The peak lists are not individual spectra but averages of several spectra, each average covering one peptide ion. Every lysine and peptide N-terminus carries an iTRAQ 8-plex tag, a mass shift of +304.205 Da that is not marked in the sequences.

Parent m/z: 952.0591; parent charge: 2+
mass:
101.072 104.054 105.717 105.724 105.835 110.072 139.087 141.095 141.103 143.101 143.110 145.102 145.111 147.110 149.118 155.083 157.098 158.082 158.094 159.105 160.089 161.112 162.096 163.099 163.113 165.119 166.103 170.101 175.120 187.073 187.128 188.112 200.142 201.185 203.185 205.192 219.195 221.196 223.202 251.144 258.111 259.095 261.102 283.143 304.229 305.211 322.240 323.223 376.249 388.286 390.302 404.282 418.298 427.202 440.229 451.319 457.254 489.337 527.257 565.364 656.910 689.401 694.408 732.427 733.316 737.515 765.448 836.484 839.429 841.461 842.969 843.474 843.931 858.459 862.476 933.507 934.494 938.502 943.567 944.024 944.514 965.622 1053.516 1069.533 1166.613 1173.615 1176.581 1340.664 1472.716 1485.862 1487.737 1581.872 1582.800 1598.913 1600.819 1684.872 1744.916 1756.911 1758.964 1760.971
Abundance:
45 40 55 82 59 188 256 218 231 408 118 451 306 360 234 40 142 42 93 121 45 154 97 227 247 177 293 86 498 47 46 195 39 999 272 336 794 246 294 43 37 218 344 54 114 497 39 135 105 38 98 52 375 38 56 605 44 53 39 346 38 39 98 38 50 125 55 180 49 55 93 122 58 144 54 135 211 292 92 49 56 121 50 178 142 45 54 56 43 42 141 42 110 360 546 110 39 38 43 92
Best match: KIDFSLISSER
Conf.: 0.90
Modified residues: only the fixed ones; Molecular formula: C71[13C]14H143N21[15N]2O25; Matched intensity: 12%; Protein match: Ribonuclease R (rnr, P21499); Protein positions: 719-729
Explained peaks: 175.12 is y1, 938.50 is y8, 1053.52 is y9, 527.26 is y9++, 1166.61 is y10, 737.52 is b1, 965.62 is b3, 656.91 is b6++, 158.09 is y1-NH3, 943.57 is prec-NH3++, 305.21 is cleaved tag

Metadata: Species of origin: Escherichia coli. For these spectra the fragmentation method was HCD.